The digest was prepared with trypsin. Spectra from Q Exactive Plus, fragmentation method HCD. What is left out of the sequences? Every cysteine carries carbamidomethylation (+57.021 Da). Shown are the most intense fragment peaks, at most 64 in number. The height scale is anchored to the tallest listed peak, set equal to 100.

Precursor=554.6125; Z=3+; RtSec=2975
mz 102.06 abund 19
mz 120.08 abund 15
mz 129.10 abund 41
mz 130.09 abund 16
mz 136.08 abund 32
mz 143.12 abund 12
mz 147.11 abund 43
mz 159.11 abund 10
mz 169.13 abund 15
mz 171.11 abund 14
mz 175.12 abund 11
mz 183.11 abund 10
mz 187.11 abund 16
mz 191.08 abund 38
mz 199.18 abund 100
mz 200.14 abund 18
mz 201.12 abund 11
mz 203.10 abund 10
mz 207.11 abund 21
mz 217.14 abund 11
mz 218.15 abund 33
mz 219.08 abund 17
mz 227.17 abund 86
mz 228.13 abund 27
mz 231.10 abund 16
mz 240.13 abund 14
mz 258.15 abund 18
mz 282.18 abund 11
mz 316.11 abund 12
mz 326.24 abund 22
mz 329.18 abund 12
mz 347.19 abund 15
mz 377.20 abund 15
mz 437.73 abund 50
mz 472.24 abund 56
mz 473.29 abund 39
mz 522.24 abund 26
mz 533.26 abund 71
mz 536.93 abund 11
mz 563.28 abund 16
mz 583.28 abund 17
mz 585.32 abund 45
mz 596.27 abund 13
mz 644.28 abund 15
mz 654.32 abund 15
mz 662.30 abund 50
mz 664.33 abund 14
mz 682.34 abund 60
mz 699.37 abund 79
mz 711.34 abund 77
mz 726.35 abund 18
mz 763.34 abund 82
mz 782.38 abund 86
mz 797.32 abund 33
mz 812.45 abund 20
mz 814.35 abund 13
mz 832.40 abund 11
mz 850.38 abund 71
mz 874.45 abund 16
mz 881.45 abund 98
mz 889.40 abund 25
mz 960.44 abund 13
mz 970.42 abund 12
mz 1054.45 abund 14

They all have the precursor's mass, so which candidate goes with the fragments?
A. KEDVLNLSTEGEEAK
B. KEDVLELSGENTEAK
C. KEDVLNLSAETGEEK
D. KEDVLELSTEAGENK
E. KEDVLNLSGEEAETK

A, namely KEDVLNLSTEGEEAK. Matched b and y ions stand at 12 for A, 6 for B, 9 for C, 4 for D and 9 for E.

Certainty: 99%
Fragment matches:
102.06	imm. E
129.10	y1-H2O
130.09	y1-NH3
147.11	y1
200.14	y2-H2O
201.12	y2-NH3
218.15	y2
240.13	b2-H2O
258.15	b2
316.11	internal EGE
329.18	y3-H2O
347.19	y3
472.24	b4
533.26	y5
585.32	b5
644.28	y6-H2O
662.30	y6
682.34	b6-NH3
699.37	b6
763.34	y7
812.45	b7
850.38	y8
Probable second peptide in the scan: LIVAGASAYSR, charge 2, m/z 554.31; its peaks: y1 175.12, b2 227.17, b3 326.24, y5 583.28, y6 654.32, y7 711.34, y8 782.38, y9 881.45